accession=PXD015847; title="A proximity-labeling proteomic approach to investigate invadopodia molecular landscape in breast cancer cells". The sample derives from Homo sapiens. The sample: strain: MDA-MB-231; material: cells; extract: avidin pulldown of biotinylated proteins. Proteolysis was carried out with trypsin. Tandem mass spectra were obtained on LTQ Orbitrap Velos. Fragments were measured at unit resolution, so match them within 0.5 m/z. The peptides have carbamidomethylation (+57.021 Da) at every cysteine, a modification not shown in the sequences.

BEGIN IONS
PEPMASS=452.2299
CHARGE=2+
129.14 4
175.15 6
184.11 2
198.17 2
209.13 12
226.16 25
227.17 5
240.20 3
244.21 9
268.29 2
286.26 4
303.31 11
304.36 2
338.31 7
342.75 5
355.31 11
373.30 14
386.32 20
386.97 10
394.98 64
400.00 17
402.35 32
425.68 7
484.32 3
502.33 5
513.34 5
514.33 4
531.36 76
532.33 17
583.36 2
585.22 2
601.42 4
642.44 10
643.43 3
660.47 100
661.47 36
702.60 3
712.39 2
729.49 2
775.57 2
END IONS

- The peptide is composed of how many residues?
  It contains 7 residues.

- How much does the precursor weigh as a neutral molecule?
  (m/z − 1.00728) × 2 = 902.445 Da.

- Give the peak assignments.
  {"y1": 175.15, "b2-H2O": 226.16, "b2": 244.21, "y2-NH3": 286.26, "y2": 303.31, "b3-H2O": 355.31, "b3": 373.30, "y6²⁺": 394.98, "y3": 402.35, "b4-H2O": 484.32, "b4": 502.33, "y4-H2O": 513.34, "y4": 531.36, "y4 M+1": 532.33, "b5-H2O": 583.36, "b5": 601.42, "y5-H2O": 642.44, "y5": 660.47, "y5 M+1": 661.47, "b6-NH3": 712.39, "b6": 729.49}

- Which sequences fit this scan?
  1) DKEEVQR (0.99)

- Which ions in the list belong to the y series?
  y1, y2, y3, y4, y5 and y6.

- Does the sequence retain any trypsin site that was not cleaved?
  1 left uncut: after K2.

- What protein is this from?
  Nuclear factor NF-kappa-B p100 subunit (NFKB2, Q00653), residues 331 to 337; it is shared, with other genes numbering 1.